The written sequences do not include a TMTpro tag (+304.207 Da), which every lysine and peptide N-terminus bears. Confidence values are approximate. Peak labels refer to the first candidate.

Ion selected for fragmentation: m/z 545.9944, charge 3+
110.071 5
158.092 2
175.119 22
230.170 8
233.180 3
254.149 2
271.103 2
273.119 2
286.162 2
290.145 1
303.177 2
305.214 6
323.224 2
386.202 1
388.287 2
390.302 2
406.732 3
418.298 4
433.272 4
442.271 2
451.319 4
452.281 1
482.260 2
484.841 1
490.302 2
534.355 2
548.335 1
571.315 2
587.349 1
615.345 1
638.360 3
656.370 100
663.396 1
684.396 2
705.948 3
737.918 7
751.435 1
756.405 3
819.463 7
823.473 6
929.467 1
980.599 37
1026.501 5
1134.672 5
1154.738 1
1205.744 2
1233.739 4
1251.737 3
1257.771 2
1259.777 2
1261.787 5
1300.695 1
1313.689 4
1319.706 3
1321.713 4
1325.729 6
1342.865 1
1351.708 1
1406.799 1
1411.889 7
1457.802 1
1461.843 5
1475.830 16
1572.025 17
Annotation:
* 656.370 = y6
* 980.599 = b3
* 175.119 = y1
* 305.214 = tag ion
* 1461.843 = b8
* 1134.672 = b5
* 1233.739 = b6
* 433.272 = b1
* 638.360 = y6-H2O
* 254.149 = int(PGV)
* 1205.744 = a6
* 158.092 = y1-NH3
* 273.119 = y2-NH3
* 482.260 = int(PGVLD)
* 386.202 = y7 2+
* 548.335 = int(KD)
* 290.145 = y2
Leading candidate: QKDPGVLDR [99%]
Mods: only the fixed ones
Chemical formula: C59[13C]14H124N16[15N]4O21
Theoretical neutral mass: 1634.9601 Da
Error: +0.8 ppm
Intensity explained: 55%
Backbone bonds with an ion: 7 of 8
Protein's organism: Mus musculus
Termini: one end was not made by the enzyme
Order taken from the database: P4-G5

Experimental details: The sample derives from Mus musculus. Recorded for this sample: strain: C57BL/6J; genotype: wild type; mixed in run: ages 6, 15, 24 and 30 months. Protein digestion was performed with trypsin. The spectra were recorded on Orbitrap Fusion Lumos.